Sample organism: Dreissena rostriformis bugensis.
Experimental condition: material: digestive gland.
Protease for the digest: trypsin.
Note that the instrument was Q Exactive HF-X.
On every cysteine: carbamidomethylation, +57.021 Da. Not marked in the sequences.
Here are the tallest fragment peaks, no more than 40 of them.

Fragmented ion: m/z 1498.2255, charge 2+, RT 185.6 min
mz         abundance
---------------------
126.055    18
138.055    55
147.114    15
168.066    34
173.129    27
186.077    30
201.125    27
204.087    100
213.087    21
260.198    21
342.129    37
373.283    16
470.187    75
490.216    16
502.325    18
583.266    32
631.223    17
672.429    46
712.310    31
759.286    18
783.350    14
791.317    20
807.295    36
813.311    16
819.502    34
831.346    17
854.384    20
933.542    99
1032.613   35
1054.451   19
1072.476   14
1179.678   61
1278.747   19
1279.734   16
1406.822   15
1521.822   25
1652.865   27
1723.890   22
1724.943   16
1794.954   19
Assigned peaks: y1 +K = 147.114; y2 +L = 260.198; y3 +I = 373.283; y4 +E = 502.325; y6 +GL = 672.429; y7 +F = 819.502; y8 +N = 933.542; y9 +V = 1032.613; y10 +F = 1179.678; y11 +V = 1278.747; y12 +Q = 1406.822; y13 +D = 1521.822; y14 +M = 1652.865; y15 +A = 1723.890; y16 +A = 1794.954; b2 +TV = 201.125; b5 +SSD = 490.216; b8 +PDE = 831.346; b10 +QL = 1072.476; a2 = 173.129; internal-DP = 213.087; internal-PDE = 342.129; internal-PDEQ = 470.187
Call: TVSSDPDEQLEAAMDQVFVNFGLEILK (0.99)
Formula: C132H207N31O46S
Monoisotopic mass: 2994.4532 Da
Backbone bonds with an ion: 19 of 26
Order not fixed by the main ion series: T1-V2, S3-D5, P6-E8, Q9-L10, G22-L23